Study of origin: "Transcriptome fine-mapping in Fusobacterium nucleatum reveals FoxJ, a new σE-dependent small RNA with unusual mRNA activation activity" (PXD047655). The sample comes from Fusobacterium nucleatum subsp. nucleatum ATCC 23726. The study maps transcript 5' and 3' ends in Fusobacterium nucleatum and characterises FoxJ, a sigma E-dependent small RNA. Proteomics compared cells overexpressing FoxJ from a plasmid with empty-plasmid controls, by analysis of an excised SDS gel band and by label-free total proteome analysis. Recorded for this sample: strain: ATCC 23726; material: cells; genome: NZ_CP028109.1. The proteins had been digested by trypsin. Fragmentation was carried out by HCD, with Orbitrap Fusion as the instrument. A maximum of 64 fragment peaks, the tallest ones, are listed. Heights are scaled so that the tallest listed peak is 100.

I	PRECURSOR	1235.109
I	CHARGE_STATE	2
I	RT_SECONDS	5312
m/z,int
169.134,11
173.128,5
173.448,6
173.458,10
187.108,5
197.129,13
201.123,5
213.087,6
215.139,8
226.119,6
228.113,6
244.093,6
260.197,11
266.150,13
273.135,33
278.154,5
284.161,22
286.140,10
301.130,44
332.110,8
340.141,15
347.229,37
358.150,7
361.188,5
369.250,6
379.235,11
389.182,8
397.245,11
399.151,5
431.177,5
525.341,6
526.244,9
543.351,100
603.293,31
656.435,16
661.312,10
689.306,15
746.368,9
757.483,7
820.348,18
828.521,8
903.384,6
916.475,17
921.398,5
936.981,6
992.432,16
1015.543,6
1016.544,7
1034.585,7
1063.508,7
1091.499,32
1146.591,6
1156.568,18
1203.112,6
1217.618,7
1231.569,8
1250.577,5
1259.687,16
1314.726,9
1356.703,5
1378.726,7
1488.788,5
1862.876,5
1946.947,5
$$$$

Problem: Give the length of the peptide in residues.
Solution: Residues: 24.

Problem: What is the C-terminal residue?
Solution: Lysine, K.

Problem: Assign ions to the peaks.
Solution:
- y2 +LK, 260.197
- y3 +S, 347.229
- y5 +PV, 543.351
- y6 +L, 656.435
- y7 +T, 757.483
- y8 +A, 828.521
- y14, 1378.726
- b2 +HY, 301.130
- b3 +G, 358.150
- b5 +PA, 526.244
- b6 +Y, 689.306
- b7 +M, 820.348
- b8 +T, 921.398
- b9 +A, 992.432
- b10 +V, 1091.499
- y5-H2O, 525.341
- y14-CH4SO, 1314.726
- b3-H2O, 340.141
- b8-H2O, 903.384
- b12-H2O, 1231.569
- b19-CH4SO, 1862.876
- a2, 273.135
- a6, 661.312
- a10, 1063.508
- precursor-CH4SO²⁺, 1203.112
- PV-CO internal, 169.134
- SL-CO internal, 173.128
- VS internal, 187.108
- PV internal, 197.129
- SL internal, 201.123
- TL internal, 215.139
- GPA internal, 226.119
- PVS-H2O internal, 266.150
- PVS internal, 284.161
- YGPA internal, 389.182
- LPVS internal, 397.245

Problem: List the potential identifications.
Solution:
1. HYGPAYMTAVGTM[+15.9949]SSAATLPVSLK: confident, 99%